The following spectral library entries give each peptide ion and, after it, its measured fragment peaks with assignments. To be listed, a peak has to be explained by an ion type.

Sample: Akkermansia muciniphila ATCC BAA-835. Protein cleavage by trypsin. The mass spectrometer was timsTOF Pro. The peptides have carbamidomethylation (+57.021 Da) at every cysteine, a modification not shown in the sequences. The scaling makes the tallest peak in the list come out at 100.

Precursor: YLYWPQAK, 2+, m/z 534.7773
249.161 25 a2+
277.153 15 b2+
284.138 3 WP internal
329.184 2 y3-NH3+
346.207 3 y3+
350.151 3 YW internal
412.199 4 WPQ internal
425.251 9 y4-H2O+
440.218 3 b3+
443.259 100 y4+
612.310 6 y5-NH3+
626.293 2 b4+
629.337 38 y5+
792.400 33 y6+
905.489 10 y7+
Conf.: very high, 99%

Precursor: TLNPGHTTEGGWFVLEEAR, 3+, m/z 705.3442
246.154 4 y2+
329.182 9 b3+
375.197 9 y3+
504.240 42 y4+
524.244 4 b11-H2O++
617.324 100 y5+
626.289 13 b12++
716.396 5 y6+
863.456 44 y7+
1008.463 4 b10+
1049.547 4 y8+
1065.494 11 b11+
1223.577 21 a12+
1233.558 8 b12-H2O+
1251.572 23 b12+
1370.645 14 a13+
1380.632 8 b13-H2O+
1398.639 15 b13+
1479.685 4 b14-H2O+
1497.712 14 b14+
1767.832 10 y16-H2O+
1785.844 41 y16+
1881.870 11 y17-H2O+
1899.894 46 y17+
Conf.: very high, 99%